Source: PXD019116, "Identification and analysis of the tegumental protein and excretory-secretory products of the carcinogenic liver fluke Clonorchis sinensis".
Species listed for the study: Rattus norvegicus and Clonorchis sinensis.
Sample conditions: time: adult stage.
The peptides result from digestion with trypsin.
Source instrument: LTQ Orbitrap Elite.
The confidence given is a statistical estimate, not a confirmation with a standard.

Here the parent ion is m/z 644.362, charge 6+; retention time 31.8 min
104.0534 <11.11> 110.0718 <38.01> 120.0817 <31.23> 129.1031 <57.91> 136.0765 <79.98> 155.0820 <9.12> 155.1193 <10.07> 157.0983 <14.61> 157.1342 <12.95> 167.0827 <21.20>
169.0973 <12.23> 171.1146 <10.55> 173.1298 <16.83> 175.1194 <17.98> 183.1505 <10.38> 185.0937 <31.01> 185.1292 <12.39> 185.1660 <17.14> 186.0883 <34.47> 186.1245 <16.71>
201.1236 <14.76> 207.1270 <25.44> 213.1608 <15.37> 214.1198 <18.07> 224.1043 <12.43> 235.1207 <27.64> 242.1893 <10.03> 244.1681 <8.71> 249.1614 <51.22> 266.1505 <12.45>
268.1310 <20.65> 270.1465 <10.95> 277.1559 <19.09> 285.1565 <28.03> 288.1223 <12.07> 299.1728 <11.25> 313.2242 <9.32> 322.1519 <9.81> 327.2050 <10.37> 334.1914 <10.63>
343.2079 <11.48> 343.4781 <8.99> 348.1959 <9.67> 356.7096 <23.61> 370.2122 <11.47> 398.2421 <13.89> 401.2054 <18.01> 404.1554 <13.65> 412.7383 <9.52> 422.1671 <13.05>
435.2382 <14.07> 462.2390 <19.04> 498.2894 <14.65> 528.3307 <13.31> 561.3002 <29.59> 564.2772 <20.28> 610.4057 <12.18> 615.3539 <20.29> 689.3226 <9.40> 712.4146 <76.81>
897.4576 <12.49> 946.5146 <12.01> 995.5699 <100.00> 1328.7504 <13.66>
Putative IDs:
1. YIANVLVNGPSTVLATDLKPSHIEPHVPSVPSGKPAR, 90%
Mods: none
Molecular formula: C174H282N48O51
Bond coverage: 12 of 36
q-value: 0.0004
Measured neutral mass: 3860.128 Da
Residues whose order the peaks leave open: Y1-I2, L6-K19, P20-E24, P25-V27, P28-V30, G33-K34, P35-A36
Assigned peaks:
ion	m/z
y10	995.5699
immonium Y	136.0765
y7	712.4146
a2	249.1614
immonium H	110.0718
int. AN	186.0883
int. PS	185.0937
b5	561.3002
int. ANV	285.1565
int. PH	235.1207
int. PH-CO	207.1270
y7++	356.7096
int. PS-H2O	167.0827
y6	615.3539
int. PSHIE	564.2772
b2	277.1559
b4	462.2390
int. NV	214.1198
int. LATD	401.2054
y1	175.1194
int. VL-CO	185.1660
int. TV-CO	173.1298
int. GK	186.1245
int. VL	213.1608
int. TV	201.1236
y10++	498.2894
int. PS-CO	157.0983
int. PSHI	435.2382
int. IANV	398.2421
y13	1328.7504
y5	528.3307
int. IA-CO	157.1342
int. IA	185.1292
int. PA	169.0973
int. ATD	288.1223
y18++	946.5146
y3	343.2079
int. PSGK	370.2122
y6-H2O++	299.1728
int. PHV	334.1914
int. NVL	327.2050
int. LK	242.1893
int. PSH	322.1519
b3	348.1959
int. GP	155.0820